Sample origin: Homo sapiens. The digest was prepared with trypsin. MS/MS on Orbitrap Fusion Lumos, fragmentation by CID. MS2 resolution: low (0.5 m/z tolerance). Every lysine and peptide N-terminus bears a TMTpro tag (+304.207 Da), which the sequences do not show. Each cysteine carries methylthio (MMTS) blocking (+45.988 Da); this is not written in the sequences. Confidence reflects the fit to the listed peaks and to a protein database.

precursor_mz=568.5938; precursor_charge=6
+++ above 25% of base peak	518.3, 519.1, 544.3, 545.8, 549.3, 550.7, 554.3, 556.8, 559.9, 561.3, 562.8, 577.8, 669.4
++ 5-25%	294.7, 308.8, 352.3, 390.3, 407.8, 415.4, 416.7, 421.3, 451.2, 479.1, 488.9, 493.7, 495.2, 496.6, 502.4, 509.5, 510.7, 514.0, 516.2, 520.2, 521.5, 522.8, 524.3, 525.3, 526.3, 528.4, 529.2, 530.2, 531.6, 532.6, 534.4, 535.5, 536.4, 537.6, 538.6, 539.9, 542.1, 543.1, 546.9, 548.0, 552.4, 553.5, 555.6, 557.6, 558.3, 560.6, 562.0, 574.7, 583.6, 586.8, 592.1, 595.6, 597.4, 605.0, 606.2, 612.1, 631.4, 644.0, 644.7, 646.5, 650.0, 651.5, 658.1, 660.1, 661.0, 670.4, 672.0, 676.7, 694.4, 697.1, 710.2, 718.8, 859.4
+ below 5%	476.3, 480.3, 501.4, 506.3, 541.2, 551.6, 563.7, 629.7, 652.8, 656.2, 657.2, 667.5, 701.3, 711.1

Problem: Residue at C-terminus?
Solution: That is arginine (R).

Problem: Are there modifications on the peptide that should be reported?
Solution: No, none.

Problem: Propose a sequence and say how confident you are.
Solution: SSHSESSDSEVHSEASPTHSGHTHSQAGSR - 95%

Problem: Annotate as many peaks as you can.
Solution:
y11^2: 562.8
b8^2: 561.3
y5: 518.3
b10^2: 669.4
b3^2: 308.8
b5^2: 416.7
y4: 390.3